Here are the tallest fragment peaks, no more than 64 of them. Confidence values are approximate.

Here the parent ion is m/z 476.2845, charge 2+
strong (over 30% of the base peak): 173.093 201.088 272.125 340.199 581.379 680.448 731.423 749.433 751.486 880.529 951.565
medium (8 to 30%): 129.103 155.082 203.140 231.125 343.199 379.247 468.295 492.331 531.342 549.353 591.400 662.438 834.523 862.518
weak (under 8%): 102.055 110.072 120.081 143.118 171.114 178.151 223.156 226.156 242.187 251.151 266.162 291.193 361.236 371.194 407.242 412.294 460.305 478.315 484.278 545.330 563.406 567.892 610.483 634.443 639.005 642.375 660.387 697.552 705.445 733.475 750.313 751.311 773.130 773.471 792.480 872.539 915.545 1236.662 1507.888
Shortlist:
* AEAVLKHIA 0.99
Molecular formula: C43H74N12O12; Monoisotopic mass: 950.5549 Da; Share of listed intensity explained: 79%; Bonds covered: 8 of 8; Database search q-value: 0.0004; Protein match: Ubiquitin-like modifier-activating enzyme 6 (UBA6, A0AVT1); Position in protein: 119-127; Order taken from the database: none
Peak annotations: {"102.055": "E immonium", "110.072": "H immonium", "143.118": "internal AV-CO", "171.114": "internal AV", "173.093": "a2", "201.088": "b2", "203.140": "y2", "223.156": "internal HI-CO", "242.187": "internal LK", "251.151": "internal HI", "266.162": "internal KH", "272.125": "b3", "291.193": "y5^2+", "340.199": "y3", "343.199": "a4", "371.194": "b4", "379.247": "internal LKH", "412.294": "internal AVLK", "468.295": "y4", "478.315": "internal VLKH", "484.278": "b5", "492.331": "internal LKHI", "581.379": "y5", "680.448": "y6", "731.423": "b7-H2O", "749.433": "b7", "751.486": "y7", "834.523": "a8", "862.518": "b8", "880.529": "y8", "951.565": "precursor"}

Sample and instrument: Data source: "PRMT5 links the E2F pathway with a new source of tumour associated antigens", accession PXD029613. Organism(s): Homo sapiens. The sample: strain: HCT116; material: colon cancer cells. The spectra come from peptides that were not subjected to protease digestion. For these measurements the instrument was Orbitrap Fusion Lumos.